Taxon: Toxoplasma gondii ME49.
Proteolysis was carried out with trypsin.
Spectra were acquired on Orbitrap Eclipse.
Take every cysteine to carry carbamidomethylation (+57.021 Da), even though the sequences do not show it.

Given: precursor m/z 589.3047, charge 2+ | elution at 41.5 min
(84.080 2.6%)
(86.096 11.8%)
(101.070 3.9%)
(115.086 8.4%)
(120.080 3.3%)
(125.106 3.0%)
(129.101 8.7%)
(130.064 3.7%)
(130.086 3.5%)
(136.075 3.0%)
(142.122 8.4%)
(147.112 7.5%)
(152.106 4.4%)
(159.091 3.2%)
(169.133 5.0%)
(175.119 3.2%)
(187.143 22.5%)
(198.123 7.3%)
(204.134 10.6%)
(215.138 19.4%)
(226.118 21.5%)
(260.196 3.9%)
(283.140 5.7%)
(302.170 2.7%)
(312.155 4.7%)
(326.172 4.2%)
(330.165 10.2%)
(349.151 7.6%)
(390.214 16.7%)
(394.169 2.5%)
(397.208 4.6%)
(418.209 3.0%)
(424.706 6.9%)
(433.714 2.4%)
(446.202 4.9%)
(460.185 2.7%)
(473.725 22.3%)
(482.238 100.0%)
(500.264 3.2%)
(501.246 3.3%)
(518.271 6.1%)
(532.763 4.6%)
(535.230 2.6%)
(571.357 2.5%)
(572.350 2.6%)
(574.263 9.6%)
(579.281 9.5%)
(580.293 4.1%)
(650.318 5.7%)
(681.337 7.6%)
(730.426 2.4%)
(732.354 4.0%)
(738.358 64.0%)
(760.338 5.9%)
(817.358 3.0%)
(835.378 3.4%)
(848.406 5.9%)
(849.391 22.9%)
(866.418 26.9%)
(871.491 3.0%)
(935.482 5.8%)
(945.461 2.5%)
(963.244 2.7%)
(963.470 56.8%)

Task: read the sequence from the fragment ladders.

Neutral mass 1176.595 Da (precursor m/z 589.3047, 2+).

Beginning at water plus a proton (19.018), read the y ions from the C-terminus:
y1 147.112: +128.094 = K
y2 204.134: +57.022 = G
y3 390.214: +186.080 = W
y4 518.271: +128.057 = Q
y5 681.337: +163.066 = Y
y6 738.358: +57.021 = G
y7 866.418: +128.060 = Q
y8 963.470: +97.052 = P
Interval from the last y ion to the full peptide (MH+): 214.13 = perhaps L/I + T (order unknown)

Combined: [gap 214.13]PQGYQWGK. These steps give only the mass of each gap.

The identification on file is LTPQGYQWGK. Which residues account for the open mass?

214.13: LT, 214.132 by calculation
The whole peptide comes to 1176.593 Da, against 1176.595 measured.

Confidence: confident, 99%
Annotated peaks: imm(K-17) (84.080), imm(L/I) (86.096), imm(Q) (101.070), y1-18 (129.101), y1-17 (130.086), imm(Y) (136.075), y1 (147.112), imm(W) (159.091), a2 (187.143), int PQ-28 (198.123), y2 (204.134), b2 (215.138), int PQ (226.118), int PQG (283.140), int QGY (349.151), y3 (390.214), y7(2+) (433.714), int PQGY (446.202), y8-17(2+) (473.725), y8(2+) (482.238), y4-18 (500.264), y4-17 (501.246), y4 (518.271), y9(2+) (532.763), int GYQW (535.230), int PQGYQ (574.263), p-18(2+) (580.293), y5 (681.337), y6 (738.358), int PQGYQW (760.338), y7-17 (849.391), y7 (866.418), y8 (963.470)